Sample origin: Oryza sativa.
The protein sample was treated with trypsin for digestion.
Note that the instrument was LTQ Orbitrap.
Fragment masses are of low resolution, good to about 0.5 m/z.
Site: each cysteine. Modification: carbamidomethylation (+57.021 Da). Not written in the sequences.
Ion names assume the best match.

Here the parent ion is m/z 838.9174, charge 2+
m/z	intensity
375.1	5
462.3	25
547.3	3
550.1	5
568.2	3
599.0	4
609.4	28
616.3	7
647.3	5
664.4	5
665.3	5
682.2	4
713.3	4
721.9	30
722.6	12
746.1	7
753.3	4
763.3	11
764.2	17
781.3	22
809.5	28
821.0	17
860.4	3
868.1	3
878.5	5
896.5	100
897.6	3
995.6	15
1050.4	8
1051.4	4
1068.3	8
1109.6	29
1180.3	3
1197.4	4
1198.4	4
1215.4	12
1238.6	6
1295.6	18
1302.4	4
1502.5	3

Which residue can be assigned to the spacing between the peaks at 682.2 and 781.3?
Between the peaks lies a gap of 99.1, matching valine (V), for which the residue mass is 99.1.

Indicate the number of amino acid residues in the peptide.
The peptide is 15 residues long.

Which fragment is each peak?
[(375.1, "y3"), (462.3, "y4"), (550.1, "b5-H2O"), (568.2, "b5"), (609.4, "y5"), (664.4, "b6-H2O"), (665.3, "b6-NH3"), (682.2, "b6"), (721.9, "y13++"), (722.6, "y6"), (763.3, "b7-H2O"), (764.2, "b7-NH3"), (781.3, "b7"), (809.5, "y7"), (878.5, "y8-H2O"), (896.5, "y8"), (897.6, "y8 iso1"), (995.6, "y9"), (1050.4, "b10-H2O"), (1109.6, "y10"), (1198.4, "b11-NH3"), (1238.6, "y11"), (1295.6, "y12")]

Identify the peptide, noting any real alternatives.
FSFGENVSSLFSSLR
Certainty: high, 99%